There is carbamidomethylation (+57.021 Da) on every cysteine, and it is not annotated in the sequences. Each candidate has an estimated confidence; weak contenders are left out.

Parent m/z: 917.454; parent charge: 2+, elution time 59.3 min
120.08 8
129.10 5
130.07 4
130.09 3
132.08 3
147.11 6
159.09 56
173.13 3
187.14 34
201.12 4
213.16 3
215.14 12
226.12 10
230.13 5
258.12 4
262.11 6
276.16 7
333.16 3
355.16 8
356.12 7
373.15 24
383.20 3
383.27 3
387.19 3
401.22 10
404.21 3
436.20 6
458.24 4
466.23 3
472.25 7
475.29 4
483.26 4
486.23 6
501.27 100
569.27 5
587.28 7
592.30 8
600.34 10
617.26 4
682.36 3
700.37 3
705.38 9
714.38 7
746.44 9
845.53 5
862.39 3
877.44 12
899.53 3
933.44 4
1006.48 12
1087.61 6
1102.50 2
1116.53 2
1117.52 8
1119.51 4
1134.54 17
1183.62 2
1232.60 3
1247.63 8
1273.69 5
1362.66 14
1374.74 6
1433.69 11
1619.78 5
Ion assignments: [(147.11, "y1"), (276.16, "y2"), (404.21, "y3"), (501.27, "y4"), (600.34, "y5"), (714.38, "y6"), (877.44, "y7"), (1006.48, "y8"), (1134.54, "y9"), (1247.63, "y10"), (1362.66, "y11"), (1433.69, "y12"), (1619.78, "y13"), (215.14, "b2"), (401.22, "b3"), (472.25, "b4"), (587.28, "b5"), (700.37, "b6"), (129.10, "y1-H2O"), (130.09, "y1-NH3"), (387.19, "y3-NH3"), (483.26, "y4-H2O"), (1116.53, "y9-H2O"), (1117.52, "y9-NH3"), (569.27, "b5-H2O"), (682.36, "b6-H2O"), (187.14, "a2"), (226.12, "int PQ"), (355.16, "int PQE"), (373.15, "int WAD"), (159.09, "imm W")]
Assignment: TIWADIQEYNVPQEK, 99%
Modified residues: none
Molecular formula: C83H124N20O27
Calculated monoisotopic mass: 1832.8945 Da
Share of listed intensity explained: 73%
Bonds covered: 13 of 14

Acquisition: Experimental condition: organism: Metallosphaera javensis; material: whole cells; treatment: none (host monoculture). Digestion: trypsin. Run on Orbitrap Exploris 480, fragmented with HCD.